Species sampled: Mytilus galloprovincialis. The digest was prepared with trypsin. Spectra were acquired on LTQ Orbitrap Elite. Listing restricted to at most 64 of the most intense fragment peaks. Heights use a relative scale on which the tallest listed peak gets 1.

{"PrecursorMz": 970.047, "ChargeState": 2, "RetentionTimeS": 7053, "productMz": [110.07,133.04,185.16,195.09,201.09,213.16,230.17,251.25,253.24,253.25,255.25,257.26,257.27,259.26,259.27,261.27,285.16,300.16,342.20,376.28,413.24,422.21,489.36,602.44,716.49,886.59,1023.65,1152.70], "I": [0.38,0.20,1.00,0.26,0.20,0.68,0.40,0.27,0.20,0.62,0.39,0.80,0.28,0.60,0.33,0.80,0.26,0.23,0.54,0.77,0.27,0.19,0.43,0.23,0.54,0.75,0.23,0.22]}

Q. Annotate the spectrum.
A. 376.28 = y1 +K[TMT6plex], 489.36 = y2 +L, 602.44 = y3 +L, 716.49 = y4 +N, 886.59 = y6 +GI, 1023.65 = y7 +H, 1152.70 = y8 +E, 213.16 = b2 +LV, 342.20 = b3 +E, 413.24 = b4 +A, 185.16 = a2, 195.09 = int(HG), 201.09 = int(EA), 285.16 = int(GIN), 300.16 = int(VEA), 422.21 = int(HGIN), 110.07 = imm. H, 133.04 = imm. C(cam), 230.17 = whole tag

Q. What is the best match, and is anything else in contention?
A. LVEALC[Carbamidomethyl]TEHGINLLK[TMT6plex]
Confidence: high, 99%

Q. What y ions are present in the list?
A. y1, y2, y3, y4, y6, y7 and y8.

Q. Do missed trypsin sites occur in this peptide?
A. Count: 0.

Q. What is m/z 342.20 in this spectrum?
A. At m/z 342.20 the ion is b3, which denotes the first 3 residues (LVE), charge 1+.

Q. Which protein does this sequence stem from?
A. 40S ribosomal protein S12 (MGAL_10B089886, A0A8B6D961), residues 70 to 84.